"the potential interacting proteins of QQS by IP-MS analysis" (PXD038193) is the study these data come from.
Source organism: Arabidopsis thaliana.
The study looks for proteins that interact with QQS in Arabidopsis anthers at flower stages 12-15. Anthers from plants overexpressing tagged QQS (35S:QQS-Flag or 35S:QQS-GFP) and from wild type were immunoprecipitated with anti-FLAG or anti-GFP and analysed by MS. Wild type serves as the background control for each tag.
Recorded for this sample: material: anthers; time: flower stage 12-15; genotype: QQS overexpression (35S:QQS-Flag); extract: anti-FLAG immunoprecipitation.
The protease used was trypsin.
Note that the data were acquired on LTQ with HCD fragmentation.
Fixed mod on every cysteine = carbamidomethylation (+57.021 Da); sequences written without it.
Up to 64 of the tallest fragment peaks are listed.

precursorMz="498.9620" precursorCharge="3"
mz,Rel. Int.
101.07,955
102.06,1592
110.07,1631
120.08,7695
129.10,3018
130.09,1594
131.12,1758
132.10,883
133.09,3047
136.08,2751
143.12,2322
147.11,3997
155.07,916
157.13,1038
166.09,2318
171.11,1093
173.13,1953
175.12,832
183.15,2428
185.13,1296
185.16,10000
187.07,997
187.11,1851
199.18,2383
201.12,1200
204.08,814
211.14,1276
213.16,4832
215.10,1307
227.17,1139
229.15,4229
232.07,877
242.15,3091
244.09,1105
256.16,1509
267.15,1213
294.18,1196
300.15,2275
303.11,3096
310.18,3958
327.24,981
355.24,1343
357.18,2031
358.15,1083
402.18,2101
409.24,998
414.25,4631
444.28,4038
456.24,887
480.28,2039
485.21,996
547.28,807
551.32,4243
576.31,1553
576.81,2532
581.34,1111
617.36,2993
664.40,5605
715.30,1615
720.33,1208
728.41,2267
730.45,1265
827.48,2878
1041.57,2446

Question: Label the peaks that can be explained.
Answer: 101.07: imm Q; 110.07: imm H; 120.08: imm F; 129.10: y1-H2O; 130.09: y1-NH3; 147.11: y1; 185.16: a2; 213.16: b2; 355.24: int LLQ; 357.18: int LQD; 444.28: y4; 551.32: b5-H2O; 576.31: y10-H2O^2+; 576.81: y10-NH3^2+; 581.34: y5; 728.41: y6; 827.48: y7; 1041.57: y9

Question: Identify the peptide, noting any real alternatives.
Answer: VLLQDVVFHPSLK (0.99)
Probably mixed in: CAAVTETVLAAVYK, 3+, precursor 499.27. Ions: 232.07: b2; 303.11: b3; 310.18: y2; 402.18: b4; 409.24: y3; 480.28: y4; 664.40: y6